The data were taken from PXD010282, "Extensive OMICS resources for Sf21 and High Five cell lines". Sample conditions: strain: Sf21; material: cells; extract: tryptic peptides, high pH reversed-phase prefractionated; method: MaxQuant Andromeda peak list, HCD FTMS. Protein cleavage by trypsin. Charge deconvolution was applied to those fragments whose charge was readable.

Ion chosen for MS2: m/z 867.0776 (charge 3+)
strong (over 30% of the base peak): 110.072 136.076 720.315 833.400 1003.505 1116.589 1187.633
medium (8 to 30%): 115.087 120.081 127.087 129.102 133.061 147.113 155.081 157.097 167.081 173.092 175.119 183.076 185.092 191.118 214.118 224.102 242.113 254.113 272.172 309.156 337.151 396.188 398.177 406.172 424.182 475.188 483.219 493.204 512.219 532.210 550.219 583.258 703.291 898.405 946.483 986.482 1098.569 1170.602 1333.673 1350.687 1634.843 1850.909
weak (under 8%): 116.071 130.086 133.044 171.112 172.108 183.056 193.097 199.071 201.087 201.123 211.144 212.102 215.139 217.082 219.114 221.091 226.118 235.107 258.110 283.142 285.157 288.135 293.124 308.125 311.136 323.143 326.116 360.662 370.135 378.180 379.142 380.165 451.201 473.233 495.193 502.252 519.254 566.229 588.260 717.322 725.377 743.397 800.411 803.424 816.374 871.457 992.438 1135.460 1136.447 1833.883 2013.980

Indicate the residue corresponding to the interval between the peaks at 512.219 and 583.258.
The peaks are 71.039 apart, matching alanine (A) with residue mass 71.037.

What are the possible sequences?
EAGPSSGYSEGGGLYALGLIHANHGAN (prob. 0.99)

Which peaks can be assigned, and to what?
H immonium 110.072
internal GP-28 127.087
y1 133.061
Y immonium 136.076
internal GP 155.081
internal PS-28 157.097
internal PS-18 167.081
internal GL 171.112
a2 173.092
b2-18 183.076
internal PS 185.092
internal GY-28 193.097
internal SE-18 199.071
b2 201.087
internal SE 217.082
internal GY 221.091
internal GPS-18 224.102
internal AGP 226.118
internal YA 235.107
internal GPS 242.113
b3 258.110
internal GGGL 285.157
internal SGY 308.125
internal HAN 323.143
b4-18 337.151
y7^2 360.662
y4-18 380.165
y4 398.177
b5-18 424.182
y5-17 495.193
y10^2 502.252
y5 512.219
y6-17 566.229
y6 583.258
y7-17 703.291
y7 720.315
y8-17 816.374
y8 833.400
y9 946.483
y10-17 986.482
y10 1003.505
y11 1116.589
b13 1136.447
y12-17 1170.602
y12 1187.633
y13-17 1333.673
y13 1350.687
y17 1634.843
y19-17 1833.883
y19 1850.909
y20 2013.980